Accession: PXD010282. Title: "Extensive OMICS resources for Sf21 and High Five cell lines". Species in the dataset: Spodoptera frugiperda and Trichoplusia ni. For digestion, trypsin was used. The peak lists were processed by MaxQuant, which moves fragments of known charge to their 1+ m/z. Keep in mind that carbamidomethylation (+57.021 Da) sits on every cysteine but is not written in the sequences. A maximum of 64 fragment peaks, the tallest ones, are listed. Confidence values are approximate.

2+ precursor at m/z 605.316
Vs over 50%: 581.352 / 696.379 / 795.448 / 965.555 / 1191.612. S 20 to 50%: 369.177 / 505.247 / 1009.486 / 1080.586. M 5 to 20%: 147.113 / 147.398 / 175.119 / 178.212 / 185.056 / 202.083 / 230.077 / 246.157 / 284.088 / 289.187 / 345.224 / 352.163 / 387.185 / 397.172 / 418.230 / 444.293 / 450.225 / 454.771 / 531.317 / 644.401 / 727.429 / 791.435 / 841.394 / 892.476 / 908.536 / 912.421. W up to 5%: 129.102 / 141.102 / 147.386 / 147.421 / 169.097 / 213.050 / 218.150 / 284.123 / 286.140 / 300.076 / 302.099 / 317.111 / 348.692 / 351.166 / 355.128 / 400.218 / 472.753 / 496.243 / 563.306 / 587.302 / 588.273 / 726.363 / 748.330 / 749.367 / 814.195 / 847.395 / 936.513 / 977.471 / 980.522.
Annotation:
795.448  y7
696.379  y6
581.352  y5
965.555  y9
1080.586  y10
345.224  y3
444.293  y4
397.172  b4-H2O
175.119  y1
246.157  y2
908.536  y8
352.163  internal VDH
284.088  b3-H2O
454.771  y8 2+
748.330  b7-H2O
302.099  b3
286.140  internal N[+0.9840]GI
348.692  y6 2+
496.243  b5-H2O
847.395  b8-H2O
Best candidate: EN[+0.9840]GIVDHVVAR
Conf.: very high, 99%
Not ruled out: -
Elemental formula: C51H84N16O18
Calculated monoisotopic mass: 1208.6150 Da
Explained intensity: 49%
Backbone bonds with an ion: 10 of 10
Taxon: Trichoplusia ni
Order not shown by the fragments: none